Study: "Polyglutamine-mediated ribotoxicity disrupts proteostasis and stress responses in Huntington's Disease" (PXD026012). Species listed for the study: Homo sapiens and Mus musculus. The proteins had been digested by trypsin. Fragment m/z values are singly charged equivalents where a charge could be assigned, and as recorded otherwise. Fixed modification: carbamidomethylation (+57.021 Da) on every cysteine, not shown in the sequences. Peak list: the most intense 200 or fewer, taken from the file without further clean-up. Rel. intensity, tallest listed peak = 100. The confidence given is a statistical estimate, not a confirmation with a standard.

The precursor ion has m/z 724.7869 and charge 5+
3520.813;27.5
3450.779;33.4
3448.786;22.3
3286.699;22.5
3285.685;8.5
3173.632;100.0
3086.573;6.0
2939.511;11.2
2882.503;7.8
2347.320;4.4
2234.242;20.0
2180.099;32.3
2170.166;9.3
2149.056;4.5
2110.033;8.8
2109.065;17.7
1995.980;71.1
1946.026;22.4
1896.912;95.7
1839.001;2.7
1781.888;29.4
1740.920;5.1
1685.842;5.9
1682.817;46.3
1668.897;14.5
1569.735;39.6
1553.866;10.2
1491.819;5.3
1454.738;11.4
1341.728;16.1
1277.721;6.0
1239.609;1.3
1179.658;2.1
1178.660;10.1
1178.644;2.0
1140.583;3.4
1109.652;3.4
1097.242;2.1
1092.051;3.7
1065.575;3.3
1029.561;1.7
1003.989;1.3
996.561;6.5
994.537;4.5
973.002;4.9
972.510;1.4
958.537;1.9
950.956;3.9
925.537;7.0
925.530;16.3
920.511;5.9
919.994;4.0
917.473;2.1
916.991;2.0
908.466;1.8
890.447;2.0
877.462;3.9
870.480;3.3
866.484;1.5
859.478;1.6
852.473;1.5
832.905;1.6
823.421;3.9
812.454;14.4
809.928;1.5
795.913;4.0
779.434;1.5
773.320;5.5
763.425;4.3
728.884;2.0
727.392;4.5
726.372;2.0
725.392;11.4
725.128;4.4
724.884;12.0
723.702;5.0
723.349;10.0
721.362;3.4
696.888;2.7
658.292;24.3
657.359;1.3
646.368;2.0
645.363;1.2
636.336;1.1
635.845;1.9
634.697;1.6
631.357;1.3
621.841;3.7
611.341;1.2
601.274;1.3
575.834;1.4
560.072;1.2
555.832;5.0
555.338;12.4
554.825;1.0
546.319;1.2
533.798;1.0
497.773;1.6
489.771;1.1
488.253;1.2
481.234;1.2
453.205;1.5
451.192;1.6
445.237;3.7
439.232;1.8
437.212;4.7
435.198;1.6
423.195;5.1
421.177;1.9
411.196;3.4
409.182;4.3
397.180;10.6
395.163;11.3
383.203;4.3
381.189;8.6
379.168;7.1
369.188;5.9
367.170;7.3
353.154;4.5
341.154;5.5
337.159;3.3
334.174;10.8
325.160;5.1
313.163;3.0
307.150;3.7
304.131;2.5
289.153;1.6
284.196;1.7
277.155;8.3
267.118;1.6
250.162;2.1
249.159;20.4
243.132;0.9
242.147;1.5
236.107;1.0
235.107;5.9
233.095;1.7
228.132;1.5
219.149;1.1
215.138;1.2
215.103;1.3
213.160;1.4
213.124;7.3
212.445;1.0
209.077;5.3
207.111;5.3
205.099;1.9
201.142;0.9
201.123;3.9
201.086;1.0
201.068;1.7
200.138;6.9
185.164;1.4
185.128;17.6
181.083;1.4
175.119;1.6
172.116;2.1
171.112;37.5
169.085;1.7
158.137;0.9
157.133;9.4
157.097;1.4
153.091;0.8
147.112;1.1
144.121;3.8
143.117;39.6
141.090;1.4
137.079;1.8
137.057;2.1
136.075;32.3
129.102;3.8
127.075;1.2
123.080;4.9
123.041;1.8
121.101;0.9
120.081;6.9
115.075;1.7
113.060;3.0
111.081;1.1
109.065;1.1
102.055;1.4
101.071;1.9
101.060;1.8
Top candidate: no peptide assigned
Precursor neutral mass: 3618.898 Da